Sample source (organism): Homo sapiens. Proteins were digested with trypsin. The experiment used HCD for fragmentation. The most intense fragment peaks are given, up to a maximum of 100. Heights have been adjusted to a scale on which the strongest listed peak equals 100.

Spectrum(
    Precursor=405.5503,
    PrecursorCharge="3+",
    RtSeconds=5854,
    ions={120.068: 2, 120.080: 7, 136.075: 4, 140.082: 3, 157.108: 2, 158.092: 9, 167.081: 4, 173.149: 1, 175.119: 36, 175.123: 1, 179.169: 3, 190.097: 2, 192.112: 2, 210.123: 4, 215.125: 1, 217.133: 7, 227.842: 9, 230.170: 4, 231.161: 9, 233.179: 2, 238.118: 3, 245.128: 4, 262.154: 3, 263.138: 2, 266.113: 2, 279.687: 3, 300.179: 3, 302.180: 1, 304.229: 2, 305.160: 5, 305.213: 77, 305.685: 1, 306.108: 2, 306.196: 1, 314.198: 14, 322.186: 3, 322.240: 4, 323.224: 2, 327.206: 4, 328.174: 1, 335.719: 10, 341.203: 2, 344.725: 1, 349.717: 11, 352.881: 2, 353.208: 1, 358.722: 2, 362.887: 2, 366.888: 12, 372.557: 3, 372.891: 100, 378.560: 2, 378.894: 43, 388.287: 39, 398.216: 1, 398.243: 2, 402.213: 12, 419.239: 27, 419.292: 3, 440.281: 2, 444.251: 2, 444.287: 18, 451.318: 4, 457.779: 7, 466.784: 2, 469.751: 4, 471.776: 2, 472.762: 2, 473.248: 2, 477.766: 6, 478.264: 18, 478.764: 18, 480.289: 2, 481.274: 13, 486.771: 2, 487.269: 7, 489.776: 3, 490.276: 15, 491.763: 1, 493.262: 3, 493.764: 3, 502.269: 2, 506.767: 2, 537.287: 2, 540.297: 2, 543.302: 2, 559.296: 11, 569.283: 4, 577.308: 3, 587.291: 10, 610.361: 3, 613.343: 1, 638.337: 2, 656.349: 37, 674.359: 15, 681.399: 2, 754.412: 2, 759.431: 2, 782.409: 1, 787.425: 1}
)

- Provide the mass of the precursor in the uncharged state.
  The expression (m/z − 1.00728) × 3 evaluates to 1213.629 Da.

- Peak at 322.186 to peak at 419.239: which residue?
  gap=97.053; residue=proline (P); residue mass=97.053

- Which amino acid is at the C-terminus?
  R = arginine.

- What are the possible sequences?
  (+304.21)-RPS(+79.97)APFR
Reliability: 99%

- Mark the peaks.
  120.080 -> Imm-F, 157.108 -> y1-H2O, 158.092 -> y1-NH3, 175.119 -> y1, 210.123 -> y3²⁺, 217.133 -> internal PF-CO, 231.161 -> b1²⁺, 245.128 -> internal PF, 279.687 -> b2²⁺, 305.160 -> y2-NH3, 305.213 -> tag ion, 314.198 -> b3-H3PO4²⁺, 322.186 -> y2, 349.717 -> b4-H3PO4²⁺, 372.891 -> precursor-H3PO4³⁺, 398.243 -> b5-H3PO4²⁺, 402.213 -> y3-NH3, 419.239 -> y3, 471.776 -> b6-H3PO4²⁺, 473.248 -> y4-NH3, 490.276 -> y4, 559.296 -> y5-H3PO4, 656.349 -> y6-H3PO4

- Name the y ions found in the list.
  y1, y2, y3 and y4.

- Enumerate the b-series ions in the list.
  b1 and b2.